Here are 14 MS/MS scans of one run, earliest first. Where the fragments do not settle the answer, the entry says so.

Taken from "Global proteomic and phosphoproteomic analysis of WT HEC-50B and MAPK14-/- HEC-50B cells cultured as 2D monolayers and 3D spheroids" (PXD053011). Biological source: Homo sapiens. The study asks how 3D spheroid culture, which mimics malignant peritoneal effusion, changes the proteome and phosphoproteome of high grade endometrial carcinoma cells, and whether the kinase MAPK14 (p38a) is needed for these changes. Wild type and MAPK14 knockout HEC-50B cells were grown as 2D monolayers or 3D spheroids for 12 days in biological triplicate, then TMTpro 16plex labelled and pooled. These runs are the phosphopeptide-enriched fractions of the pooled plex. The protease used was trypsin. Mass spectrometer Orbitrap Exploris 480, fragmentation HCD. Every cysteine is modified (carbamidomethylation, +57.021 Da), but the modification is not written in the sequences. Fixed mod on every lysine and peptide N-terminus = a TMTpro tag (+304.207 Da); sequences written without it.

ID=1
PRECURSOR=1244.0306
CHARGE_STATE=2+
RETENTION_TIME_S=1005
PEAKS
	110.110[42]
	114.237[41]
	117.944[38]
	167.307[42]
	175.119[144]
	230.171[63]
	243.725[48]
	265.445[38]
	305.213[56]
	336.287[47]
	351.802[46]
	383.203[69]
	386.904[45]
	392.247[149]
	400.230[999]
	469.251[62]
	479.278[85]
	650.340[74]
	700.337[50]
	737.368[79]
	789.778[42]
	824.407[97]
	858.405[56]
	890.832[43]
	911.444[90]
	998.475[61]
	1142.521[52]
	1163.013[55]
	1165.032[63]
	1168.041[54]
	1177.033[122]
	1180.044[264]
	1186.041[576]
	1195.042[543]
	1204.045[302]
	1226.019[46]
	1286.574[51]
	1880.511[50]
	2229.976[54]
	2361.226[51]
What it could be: {"SSGNSSSSGSGSGSTSAGSSS(+79.97)PGAR": "95%"}
Fragment assignments: y1 175.119; intact tag 305.213; y4-NH3 383.203; b1 392.247; y4 400.230; y5-H3PO4 469.251; b2 479.278; b4 650.340; y8-H3PO4 700.337; b5 737.368; b6 824.407; y10-H3PO4 858.405; b7 911.444; b8 998.475; b10 1142.521; precursor-H3PO4^2 1195.042; b12 1286.574

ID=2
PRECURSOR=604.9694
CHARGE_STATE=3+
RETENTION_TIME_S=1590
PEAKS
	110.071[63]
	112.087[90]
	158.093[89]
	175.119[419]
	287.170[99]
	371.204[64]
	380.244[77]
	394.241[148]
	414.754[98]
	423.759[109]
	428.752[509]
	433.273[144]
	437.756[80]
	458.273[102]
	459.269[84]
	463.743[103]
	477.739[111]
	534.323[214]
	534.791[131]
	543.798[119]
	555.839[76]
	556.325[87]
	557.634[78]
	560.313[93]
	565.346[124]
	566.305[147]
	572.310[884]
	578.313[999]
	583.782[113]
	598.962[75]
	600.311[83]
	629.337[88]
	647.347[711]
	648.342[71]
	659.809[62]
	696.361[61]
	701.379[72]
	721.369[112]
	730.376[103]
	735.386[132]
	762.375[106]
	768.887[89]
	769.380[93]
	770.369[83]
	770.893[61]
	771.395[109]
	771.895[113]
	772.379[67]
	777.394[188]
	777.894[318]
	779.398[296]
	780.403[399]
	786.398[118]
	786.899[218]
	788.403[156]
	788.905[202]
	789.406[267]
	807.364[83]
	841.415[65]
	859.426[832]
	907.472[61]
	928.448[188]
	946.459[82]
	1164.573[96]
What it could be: {"QTPRS(+79.97)PDSTANVR": "99%"}
Fragment assignments: imm R-NH3 112.087; y1-NH3 158.093; y1 175.119; y3-NH3 371.204; b4^2 394.241; b5-H3PO4^2 428.752; b1 433.273; y4 459.269; b5^2 477.739; b2 534.323; b7-H3PO4^2 534.791; y5 560.313; precursor-H3PO4^3 572.310; b8-H3PO4^2 578.313; b7^2 583.782; precursor-H2O^3 598.962; y6-H2O 629.337; y6 647.347; b11-H3PO4^2 721.369; y7 762.375; b11^2 770.369; y8-H2O 841.415; y8 859.426; y9-H3PO4 928.448

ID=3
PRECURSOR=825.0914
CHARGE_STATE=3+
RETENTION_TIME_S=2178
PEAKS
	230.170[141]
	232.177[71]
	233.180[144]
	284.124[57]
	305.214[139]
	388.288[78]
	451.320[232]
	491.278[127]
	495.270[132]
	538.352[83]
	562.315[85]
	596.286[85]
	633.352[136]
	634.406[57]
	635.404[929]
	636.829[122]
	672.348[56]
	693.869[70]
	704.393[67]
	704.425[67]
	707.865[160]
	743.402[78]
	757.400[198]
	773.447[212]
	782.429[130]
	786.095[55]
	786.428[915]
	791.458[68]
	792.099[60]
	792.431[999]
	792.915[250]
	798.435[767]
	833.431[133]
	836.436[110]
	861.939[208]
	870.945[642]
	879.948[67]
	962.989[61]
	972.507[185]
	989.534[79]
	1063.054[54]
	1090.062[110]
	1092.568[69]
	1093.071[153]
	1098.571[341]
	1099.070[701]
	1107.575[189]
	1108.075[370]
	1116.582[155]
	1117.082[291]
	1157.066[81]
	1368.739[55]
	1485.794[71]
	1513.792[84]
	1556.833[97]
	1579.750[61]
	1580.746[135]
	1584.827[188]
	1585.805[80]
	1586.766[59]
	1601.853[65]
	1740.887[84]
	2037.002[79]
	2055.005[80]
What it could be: {"GEAAAERPGEAAVASS(+79.97)PSK": "98%"}
Fragment assignments: PGE internal 284.124; intact tag 305.214; y1 451.320; b2 491.278; b7^2 495.270; y2 538.352; b3 562.315; b4 633.352; y3 635.404; b10^2 636.829; b11^2 672.348; b5 704.393; y4-H3PO4 704.425; b12^2 707.865; b13^2 757.400; y5-H3PO4 791.458; precursor-H3PO4^3 792.431; b14^2 792.915; b6 833.431; b15^2 836.436; b16-H3PO4^2 870.945; b18-H3PO4^2 962.989; b7-NH3 972.507; b7 989.534; a13 1485.794; b13 1513.792; a14 1556.833; b14 1584.827; b16-H3PO4 1740.887

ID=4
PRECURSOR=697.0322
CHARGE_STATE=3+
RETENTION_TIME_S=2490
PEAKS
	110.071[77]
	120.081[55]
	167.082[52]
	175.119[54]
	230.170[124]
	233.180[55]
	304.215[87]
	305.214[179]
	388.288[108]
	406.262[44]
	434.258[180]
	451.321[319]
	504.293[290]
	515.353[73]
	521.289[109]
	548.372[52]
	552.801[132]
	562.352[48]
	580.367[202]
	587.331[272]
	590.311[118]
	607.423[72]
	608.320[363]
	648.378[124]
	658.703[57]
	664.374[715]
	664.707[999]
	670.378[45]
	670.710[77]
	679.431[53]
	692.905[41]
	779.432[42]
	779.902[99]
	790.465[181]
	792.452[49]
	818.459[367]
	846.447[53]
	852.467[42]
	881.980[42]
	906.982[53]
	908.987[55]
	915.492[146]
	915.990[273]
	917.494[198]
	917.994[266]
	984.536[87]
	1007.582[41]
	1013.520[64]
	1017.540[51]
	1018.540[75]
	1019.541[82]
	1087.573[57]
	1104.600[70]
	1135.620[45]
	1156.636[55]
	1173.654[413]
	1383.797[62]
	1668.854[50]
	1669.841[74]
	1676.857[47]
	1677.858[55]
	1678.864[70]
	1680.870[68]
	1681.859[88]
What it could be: {"ESSPIPS(+79.97)PTSDRK": "99%"}
Fragment assignments: y2^2 304.215; intact tag 305.214; a1 406.262; b1 434.258; y1 451.321; y6^2 504.293; b2 521.289; y8-H3PO4^2 587.331; b3-H2O 590.311; y2 607.423; b3 608.320; precursor-H3PO4^3 664.374; precursor-H3PO4^3 13C 664.707; y12-H3PO4^2 779.432; a5 790.465; y4-NH3 792.452; b5 818.459; b7-H3PO4 984.536; y6 1007.582; y8-H3PO4 1173.654; y10-H3PO4 1383.797

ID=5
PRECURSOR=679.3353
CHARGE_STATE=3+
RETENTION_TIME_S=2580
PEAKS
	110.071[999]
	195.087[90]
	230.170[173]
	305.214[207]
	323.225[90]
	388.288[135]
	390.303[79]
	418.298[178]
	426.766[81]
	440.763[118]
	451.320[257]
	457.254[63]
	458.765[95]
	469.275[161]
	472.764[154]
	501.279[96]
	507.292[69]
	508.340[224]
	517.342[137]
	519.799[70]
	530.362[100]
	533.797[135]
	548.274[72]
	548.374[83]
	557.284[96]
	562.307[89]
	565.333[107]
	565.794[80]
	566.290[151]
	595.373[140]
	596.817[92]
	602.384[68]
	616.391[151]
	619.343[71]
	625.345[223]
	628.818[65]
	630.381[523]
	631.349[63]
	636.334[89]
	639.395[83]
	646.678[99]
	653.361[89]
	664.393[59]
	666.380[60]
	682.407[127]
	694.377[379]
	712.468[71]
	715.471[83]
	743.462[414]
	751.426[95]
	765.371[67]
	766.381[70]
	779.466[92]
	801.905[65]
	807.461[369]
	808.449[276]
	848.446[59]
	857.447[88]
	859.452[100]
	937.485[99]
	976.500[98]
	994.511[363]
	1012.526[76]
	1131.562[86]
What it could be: {"LM(+15.99)ELHGEGS(+79.97)SSGK": "90%"}
Fragment assignments: imm H 110.071; HG internal 195.087; intact tag 305.214; a1 390.303; b1 418.298; y1 451.320; b5^2 472.764; b6^2 501.279; y2 508.340; b2 565.333; b7^2 565.794; y9-H3PO4^2 566.290; y3 595.373; b9-H3PO4^2 628.818; b3-CH4SO 630.381; precursor-H3PO4^3 646.678; y4-H2O 664.393; a3 666.380; y4 682.407; b3 694.377; b4-CH4SO 743.462; y5-H3PO4 751.426; a4 779.466; b4 807.461; y6-H3PO4 808.449; y7-H3PO4 937.485; y8-H3PO4 994.511; y9-H3PO4 1131.562

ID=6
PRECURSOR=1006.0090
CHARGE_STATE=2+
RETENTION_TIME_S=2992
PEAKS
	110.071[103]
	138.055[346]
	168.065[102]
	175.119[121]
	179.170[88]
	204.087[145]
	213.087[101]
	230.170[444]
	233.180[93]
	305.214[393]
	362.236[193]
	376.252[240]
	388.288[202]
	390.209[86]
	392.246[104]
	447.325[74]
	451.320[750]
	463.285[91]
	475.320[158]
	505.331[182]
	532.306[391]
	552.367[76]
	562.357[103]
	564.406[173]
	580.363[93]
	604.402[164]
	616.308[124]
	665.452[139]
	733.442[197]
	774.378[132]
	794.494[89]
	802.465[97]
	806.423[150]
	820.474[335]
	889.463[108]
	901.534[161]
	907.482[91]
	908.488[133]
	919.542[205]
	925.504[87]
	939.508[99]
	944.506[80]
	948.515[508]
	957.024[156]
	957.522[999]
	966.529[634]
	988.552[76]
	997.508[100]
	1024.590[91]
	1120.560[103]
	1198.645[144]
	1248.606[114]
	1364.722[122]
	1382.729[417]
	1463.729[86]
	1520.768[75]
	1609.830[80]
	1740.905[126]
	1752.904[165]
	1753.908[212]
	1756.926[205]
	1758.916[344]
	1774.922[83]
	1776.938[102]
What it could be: {"GLSEDT(+79.97)TEETLK": "85%", "GLSEDTT(+79.97)EETLK": "10%"}
Fragment assignments (top candidate): intact tag 305.214; b1 362.236; a2 447.325; y1 451.320; b2 475.320; b3 562.357; y2 564.406; y3 665.452; y4 794.494; b5 806.423; b6-H3PO4 889.463; precursor-H3PO4^2 957.024; y6 1024.590

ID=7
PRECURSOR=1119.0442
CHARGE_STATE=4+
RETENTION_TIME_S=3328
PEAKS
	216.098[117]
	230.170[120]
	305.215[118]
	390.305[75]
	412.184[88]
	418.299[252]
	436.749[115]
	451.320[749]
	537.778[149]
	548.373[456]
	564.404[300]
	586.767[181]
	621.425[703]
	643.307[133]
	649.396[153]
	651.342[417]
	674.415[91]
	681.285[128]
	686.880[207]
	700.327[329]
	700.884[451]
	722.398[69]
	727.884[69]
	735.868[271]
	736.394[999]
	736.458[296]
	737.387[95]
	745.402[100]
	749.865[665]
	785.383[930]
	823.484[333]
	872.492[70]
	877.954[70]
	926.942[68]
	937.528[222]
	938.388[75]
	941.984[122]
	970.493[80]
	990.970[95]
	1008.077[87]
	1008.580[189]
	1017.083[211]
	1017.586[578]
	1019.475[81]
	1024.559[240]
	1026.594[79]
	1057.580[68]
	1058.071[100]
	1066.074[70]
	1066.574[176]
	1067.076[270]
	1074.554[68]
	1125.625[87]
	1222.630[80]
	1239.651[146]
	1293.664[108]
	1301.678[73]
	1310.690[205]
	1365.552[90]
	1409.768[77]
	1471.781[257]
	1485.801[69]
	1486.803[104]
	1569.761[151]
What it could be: {"STRPGS(+79.97)SDINVAPGEQGPDQEETNTLVANTSNSNGLK": "80%", "STRPGSS(+79.97)DINVAPGEQGPDQEETNTLVANTSNSNGLK": "5%"}
Fragment assignments (top candidate): TN internal 216.098; intact tag 305.215; PGEQ internal 412.184; b6-H3PO4^2 436.749; y1 451.320; b8-H3PO4^2 537.778; y2 564.404; b8^2 586.767; y3 621.425; b9^2 643.307; b3 649.396; b10-H3PO4^2 651.342; b10^2 700.327; b12-H3PO4^2 736.394; b11^2 749.865; b12^2 785.383; b6-H3PO4 872.492; b15-H3PO4^2 877.954; b15^2 926.942; b16-H3PO4^2 941.984; b17-H3PO4^2 970.493; b16^2 990.970; b17^2 1019.475; b8-H3PO4 1074.554; b10-H3PO4 1301.678; b12-H3PO4 1471.781; b12 1569.761

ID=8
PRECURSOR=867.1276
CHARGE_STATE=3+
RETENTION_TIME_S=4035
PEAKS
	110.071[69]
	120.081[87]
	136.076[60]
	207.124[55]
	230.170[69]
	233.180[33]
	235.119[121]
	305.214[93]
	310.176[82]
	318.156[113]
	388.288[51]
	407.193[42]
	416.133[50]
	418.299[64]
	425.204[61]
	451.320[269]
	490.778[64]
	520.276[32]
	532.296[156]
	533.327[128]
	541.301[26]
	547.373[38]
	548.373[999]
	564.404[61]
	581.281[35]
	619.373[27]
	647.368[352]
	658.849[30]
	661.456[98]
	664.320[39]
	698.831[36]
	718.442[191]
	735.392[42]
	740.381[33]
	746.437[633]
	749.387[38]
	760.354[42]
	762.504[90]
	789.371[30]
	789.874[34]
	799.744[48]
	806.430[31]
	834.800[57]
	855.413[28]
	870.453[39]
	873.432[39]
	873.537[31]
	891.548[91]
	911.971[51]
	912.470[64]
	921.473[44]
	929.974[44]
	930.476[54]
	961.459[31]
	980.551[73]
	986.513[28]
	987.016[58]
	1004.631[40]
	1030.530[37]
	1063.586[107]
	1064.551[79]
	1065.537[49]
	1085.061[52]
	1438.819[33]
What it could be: {"LDNVPHT(+79.97)PSSYIETLPK": "98%"}
Fragment assignments: imm H 110.071; imm Y 136.076; PH-CO internal 207.124; PH internal 235.119; intact tag 305.214; PHT(+79.97) internal 416.133; b1 418.299; y1 451.320; b6^2 490.778; b7-H3PO4^2 532.296; b2 533.327; y2 548.373; b7^2 581.281; a3 619.373; b3 647.368; y3 661.456; b9-H2O^2 664.320; a4 718.442; b4 746.437; b11-H3PO4^2 749.387; y4 762.504; b11-H2O^2 789.371; b11-H2O^2 13C 789.874; b13-H3PO4^2 870.453; y5-H2O 873.537; y5 891.548; b6 980.551; y6 1004.631; b7-H3PO4 1063.586; y10 1438.819

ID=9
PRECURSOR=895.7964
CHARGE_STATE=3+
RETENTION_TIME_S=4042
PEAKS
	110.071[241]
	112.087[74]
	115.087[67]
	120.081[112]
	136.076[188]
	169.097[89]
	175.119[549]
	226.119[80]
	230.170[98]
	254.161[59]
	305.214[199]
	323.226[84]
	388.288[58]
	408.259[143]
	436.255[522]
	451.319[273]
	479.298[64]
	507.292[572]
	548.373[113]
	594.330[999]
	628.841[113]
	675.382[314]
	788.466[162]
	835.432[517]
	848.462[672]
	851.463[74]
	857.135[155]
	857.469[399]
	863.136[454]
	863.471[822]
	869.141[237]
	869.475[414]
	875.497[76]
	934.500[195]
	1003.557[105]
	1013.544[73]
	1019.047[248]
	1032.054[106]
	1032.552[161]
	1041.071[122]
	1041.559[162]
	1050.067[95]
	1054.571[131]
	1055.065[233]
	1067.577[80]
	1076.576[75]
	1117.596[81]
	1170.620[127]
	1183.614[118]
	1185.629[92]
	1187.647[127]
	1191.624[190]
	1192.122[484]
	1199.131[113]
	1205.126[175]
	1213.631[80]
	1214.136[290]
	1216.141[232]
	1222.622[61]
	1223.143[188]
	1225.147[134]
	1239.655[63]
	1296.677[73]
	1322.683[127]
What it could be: {"MAPALSGANLTS(+79.97)PRVPLSAYER": "99%"}
Fragment assignments: imm R-NH3 112.087; imm Y 136.076; AP internal 169.097; y1 175.119; PR internal 254.161; intact tag 305.214; a1 408.259; b1 436.255; a2 479.298; b2 507.292; y10^2 594.330; y11-H3PO4^2 628.841; b4 675.382; b5 788.466; y7 835.432; precursor-H3PO4^3 863.136; precursor-H3PO4^3 13C 863.471; b6 875.497; y8 934.500; b8 1003.557; y20-H3PO4^2 1041.071; y21-H3PO4^2 1076.576; b9 1117.596; y10-NH3 1170.620; y10 1187.647; b20^2 1191.624; b20^2 13C 1192.122

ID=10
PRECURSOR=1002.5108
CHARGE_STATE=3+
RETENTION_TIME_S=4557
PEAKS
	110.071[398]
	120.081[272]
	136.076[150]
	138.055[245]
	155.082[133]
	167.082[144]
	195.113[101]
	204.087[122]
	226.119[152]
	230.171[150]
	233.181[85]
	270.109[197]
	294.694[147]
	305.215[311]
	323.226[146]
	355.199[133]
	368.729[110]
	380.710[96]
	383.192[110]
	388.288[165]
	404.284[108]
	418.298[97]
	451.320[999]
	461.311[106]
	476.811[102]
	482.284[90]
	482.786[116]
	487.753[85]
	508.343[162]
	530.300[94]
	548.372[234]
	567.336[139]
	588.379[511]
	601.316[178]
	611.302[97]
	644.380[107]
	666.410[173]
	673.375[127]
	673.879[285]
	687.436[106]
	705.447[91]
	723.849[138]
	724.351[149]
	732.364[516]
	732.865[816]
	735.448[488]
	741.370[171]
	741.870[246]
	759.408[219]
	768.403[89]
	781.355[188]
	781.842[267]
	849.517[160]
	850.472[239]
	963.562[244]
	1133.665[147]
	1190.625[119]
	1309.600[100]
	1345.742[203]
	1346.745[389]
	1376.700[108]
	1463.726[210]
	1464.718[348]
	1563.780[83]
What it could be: {"RGGS(+79.97)DTNLNFDVPDGILDFHK": "75%", "RGGSDT(+79.97)NLNFDVPDGILDFHK": "10%"}
Fragment assignments (top candidate): imm H 110.071; imm F 120.081; PDG internal 270.109; y2^2 294.694; intact tag 305.215; PDGI internal 383.192; y1 451.320; b1 461.311; y5^2 482.284; b7-H3PO4^2 487.753; y7^2 567.336; y2 588.379; b9-H3PO4^2 601.316; PDGILD internal 611.302; b4-H3PO4 644.380; y9^2 673.375; b4-H2O 724.351; b11-H3PO4^2 732.364; b11-H3PO4^2 13C 732.865; y3 735.448; b5-H3PO4 759.408; b11^2 781.355; y4 850.472; y5 963.562; y7 1133.665; y9 1345.742; b11-H3PO4 1463.726; b11-H3PO4 13C 1464.718

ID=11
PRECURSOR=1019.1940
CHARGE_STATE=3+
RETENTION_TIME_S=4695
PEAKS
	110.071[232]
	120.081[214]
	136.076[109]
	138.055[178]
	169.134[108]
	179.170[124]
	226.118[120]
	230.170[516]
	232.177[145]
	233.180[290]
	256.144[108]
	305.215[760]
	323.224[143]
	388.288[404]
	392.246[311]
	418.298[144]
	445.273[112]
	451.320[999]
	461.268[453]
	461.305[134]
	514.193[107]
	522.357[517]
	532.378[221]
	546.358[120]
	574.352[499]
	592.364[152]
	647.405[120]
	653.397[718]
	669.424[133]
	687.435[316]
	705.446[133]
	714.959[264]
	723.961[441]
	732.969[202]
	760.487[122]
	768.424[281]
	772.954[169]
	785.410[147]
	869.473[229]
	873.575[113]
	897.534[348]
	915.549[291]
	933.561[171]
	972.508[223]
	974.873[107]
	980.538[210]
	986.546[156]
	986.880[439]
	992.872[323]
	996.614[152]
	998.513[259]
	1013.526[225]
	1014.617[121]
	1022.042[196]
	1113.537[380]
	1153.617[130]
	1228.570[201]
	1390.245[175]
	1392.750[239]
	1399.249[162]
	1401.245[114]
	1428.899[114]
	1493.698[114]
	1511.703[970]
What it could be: {"SS(+79.97)ILLDVKPWDDETDMAK": "85%"}
Fragment assignments: intact tag 305.215; b1 392.246; y1 451.320; b2-H3PO4 461.268; PWDD internal 514.193; y2 522.357; VK internal 532.378; b3-H3PO4 574.352; DVK internal 647.405; y3 653.397; b4-H3PO4 687.435; b8-H3PO4^2 723.961; LDVK internal 760.487; y4 768.424; b8^2 772.954; b4 785.410; y5 869.473; b6-H3PO4 915.549; y11^2 972.508; precursor-H3PO4^3 986.546; precursor-H3PO4^3 13C 986.880; y6 998.513; b6 1013.526; b7-H3PO4 1014.617; y12^2 1022.042; y7 1113.537; y8 1228.570; y10-H2O 1493.698; y10 1511.703

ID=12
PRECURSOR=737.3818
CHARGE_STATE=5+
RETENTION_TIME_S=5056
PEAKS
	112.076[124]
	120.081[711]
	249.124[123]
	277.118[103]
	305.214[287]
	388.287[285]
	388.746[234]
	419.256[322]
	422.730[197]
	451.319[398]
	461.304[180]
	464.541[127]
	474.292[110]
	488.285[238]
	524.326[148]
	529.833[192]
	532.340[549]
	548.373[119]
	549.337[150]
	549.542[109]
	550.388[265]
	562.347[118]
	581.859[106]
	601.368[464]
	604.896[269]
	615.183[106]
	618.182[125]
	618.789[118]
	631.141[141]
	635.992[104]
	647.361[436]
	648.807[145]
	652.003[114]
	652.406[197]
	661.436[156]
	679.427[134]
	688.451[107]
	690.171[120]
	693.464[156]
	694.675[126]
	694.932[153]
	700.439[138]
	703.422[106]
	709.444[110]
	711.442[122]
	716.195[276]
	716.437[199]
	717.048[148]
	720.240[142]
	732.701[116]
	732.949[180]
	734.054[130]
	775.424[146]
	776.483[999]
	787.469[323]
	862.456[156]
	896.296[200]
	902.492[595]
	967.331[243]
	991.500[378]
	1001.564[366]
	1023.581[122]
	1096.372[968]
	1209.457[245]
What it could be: {"NIDQSEFEGFSFVNS(+79.97)EFLKPEVK": "50%", "NIDQSEFEGFS(+79.97)FVNSEFLKPEVK": "50%"}
Fragment assignments (top candidate): imm F 120.081; intact tag 305.214; y4^2 388.746; b1 419.256; y1 451.319; b2 532.340; y2 550.388; y5^2 604.896; b3 647.361; y6^2 661.436; y3 679.427; FLK internal 693.464; b4 775.424; y4 776.483; b5 862.456; b6 991.500

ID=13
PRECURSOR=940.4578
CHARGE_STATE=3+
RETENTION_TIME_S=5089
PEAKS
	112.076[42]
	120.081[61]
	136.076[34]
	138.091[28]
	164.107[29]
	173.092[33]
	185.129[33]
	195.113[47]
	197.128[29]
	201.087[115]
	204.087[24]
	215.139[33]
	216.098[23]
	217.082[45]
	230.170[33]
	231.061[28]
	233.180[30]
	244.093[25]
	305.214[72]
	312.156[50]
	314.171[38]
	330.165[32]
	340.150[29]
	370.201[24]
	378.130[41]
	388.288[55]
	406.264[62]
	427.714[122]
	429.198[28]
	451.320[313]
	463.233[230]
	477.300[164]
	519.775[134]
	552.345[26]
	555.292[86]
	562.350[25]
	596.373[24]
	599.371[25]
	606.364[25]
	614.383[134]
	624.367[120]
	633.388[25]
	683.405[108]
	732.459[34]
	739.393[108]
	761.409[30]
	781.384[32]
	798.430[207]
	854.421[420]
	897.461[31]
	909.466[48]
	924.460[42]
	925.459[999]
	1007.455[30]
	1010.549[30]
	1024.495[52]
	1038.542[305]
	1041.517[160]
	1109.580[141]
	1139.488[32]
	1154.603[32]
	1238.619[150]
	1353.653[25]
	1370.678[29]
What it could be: {"TAFDDAIAELDTLNEDS(+79.97)YK": "99%"}
Fragment assignments: imm F 120.081; imm Y 136.076; AE-CO internal 173.092; AI internal 185.129; TL-H2O internal 197.128; AE internal 201.087; TL internal 215.139; NE-CO internal 216.098; DT internal 217.082; DD internal 231.061; NE internal 244.093; intact tag 305.214; LDT-H2O internal 312.156; IAE internal 314.171; LDT internal 330.165; FDD internal 378.130; b1 406.264; AELD internal 429.198; y1 451.320; b2 477.300; a3 596.373; y2 614.383; b3 624.367; y3-H3PO4 683.405; b4 739.393; y3 781.384; y4-H3PO4 798.430; b5 854.421; a6 897.461; b6 925.459; a7 1010.549; b7 1038.542; y6-H3PO4 1041.517; b8 1109.580; y6 1139.488; y7-H3PO4 1154.603; b9 1238.619; y9-H3PO4 1370.678

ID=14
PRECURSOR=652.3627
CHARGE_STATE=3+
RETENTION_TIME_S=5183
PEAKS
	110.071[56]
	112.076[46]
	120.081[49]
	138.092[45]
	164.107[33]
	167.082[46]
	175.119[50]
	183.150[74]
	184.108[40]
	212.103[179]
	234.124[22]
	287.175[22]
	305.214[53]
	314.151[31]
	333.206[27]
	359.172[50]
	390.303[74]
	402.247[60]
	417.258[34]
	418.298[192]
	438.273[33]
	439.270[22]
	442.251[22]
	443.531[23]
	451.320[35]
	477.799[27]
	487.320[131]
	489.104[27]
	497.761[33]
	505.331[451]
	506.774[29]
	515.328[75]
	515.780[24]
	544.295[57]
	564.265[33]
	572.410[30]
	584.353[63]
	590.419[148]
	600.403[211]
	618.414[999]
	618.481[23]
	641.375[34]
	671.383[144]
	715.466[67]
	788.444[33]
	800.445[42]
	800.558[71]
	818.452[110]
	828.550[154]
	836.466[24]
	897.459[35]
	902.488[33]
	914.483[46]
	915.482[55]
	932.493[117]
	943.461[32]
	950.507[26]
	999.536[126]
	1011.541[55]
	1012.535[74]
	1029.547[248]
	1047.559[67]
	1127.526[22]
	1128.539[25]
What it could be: {"ISLPLPNFSS(+79.97)LNLR": "90%", "ISLPLPNFS(+79.97)SLNLR": "10%"}
Fragment assignments (top candidate): imm F 120.081; y1 175.119; PN-CO internal 184.108; PN internal 212.103; intact tag 305.214; PNF internal 359.172; a1 390.303; y3 402.247; b1 418.298; b2-H2O 487.320; b2 505.331; y4 515.328; y9^2 564.265; y5-H3PO4 584.353; a3 590.419; b3-H2O 600.403; b3 618.414; y6-H3PO4 671.383; b4 715.466; a5 800.558; y7-H3PO4 818.452; b5 828.550; y8-H3PO4 932.493; y9-H3PO4 1029.547; y9 1127.526; y9 13C 1128.539